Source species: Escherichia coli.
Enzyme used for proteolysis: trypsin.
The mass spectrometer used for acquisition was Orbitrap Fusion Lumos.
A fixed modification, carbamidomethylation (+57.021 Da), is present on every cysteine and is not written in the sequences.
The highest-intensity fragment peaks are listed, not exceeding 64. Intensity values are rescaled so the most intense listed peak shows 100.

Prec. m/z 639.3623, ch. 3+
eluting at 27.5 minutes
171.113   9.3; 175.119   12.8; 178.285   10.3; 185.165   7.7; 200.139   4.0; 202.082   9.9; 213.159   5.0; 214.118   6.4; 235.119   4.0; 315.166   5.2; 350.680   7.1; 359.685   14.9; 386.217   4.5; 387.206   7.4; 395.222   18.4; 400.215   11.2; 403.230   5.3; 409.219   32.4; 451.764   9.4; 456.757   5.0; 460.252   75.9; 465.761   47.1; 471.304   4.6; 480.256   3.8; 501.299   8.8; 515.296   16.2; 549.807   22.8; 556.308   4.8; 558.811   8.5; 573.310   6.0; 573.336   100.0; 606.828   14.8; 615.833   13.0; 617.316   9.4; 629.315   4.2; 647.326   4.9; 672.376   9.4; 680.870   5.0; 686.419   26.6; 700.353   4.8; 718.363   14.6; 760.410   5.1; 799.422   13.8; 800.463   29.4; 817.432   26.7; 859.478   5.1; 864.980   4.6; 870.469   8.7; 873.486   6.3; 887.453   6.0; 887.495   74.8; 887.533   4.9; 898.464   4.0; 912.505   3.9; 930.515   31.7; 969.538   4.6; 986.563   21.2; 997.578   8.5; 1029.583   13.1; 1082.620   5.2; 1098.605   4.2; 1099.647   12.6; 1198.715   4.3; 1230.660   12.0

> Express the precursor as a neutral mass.
Computed: 1915.065 Da. Method: (m/z − 1.00728) × 3.

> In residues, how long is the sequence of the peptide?
Peptide length = 18 residues.

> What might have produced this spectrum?
1. AVTAHHTVLVSNIIGVER | 99%

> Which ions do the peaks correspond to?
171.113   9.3 b2; 175.119   12.8 y1; 178.285   10.3 n/a; 185.165   7.7 internal VL-CO; 200.139   4.0 n/a; 202.082   9.9 internal SN; 213.159   5.0 internal VL; 214.118   6.4 n/a; 235.119   4.0 n/a; 315.166   5.2 internal SNI; 350.680   7.1 b7-H2O++; 359.685   14.9 b7++; 386.217   4.5 n/a; 387.206   7.4 n/a; 395.222   18.4 n/a; 400.215   11.2 b8-H2O++; 403.230   5.3 y3; 409.219   32.4 b8++; 451.764   9.4 n/a; 456.757   5.0 b9-H2O++; 460.252   75.9 y4; 465.761   47.1 b9++; 471.304   4.6 n/a; 480.256   3.8 b5; 501.299   8.8 n/a; 515.296   16.2 b10++; 549.807   22.8 b11-H2O++; 556.308   4.8 y5-NH3; 558.811   8.5 b11++; 573.310   6.0 n/a; 573.336   100.0 y5; 606.828   14.8 b12-H2O++; 615.833   13.0 b12++; 617.316   9.4 b6; 629.315   4.2 n/a; 647.326   4.9 n/a; 672.376   9.4 b13++; 680.870   5.0 n/a; 686.419   26.6 y6; 700.353   4.8 b7-H2O; 718.363   14.6 b7; 760.410   5.1 n/a; 799.422   13.8 b8-H2O; 800.463   29.4 y7; 817.432   26.7 b8; 859.478   5.1 n/a; 864.980   4.6 y16-NH3++; 870.469   8.7 y8-NH3; 873.486   6.3 y16++; 887.453   6.0 n/a; 887.495   74.8 y8; 887.533   4.9 n/a; 898.464   4.0 n/a; 912.505   3.9 b9-H2O; 930.515   31.7 b9; 969.538   4.6 y9-NH3; 986.563   21.2 y9; 997.578   8.5 n/a; 1029.583   13.1 b10; 1082.620   5.2 y10-NH3; 1098.605   4.2 b11-H2O; 1099.647   12.6 y10; 1198.715   4.3 y11; 1230.660   12.0 b12

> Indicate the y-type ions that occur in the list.
y1, y3, y4, y5, y6, y7, y8, y9, y10, y11 and y16.

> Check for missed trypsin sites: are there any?
No, none.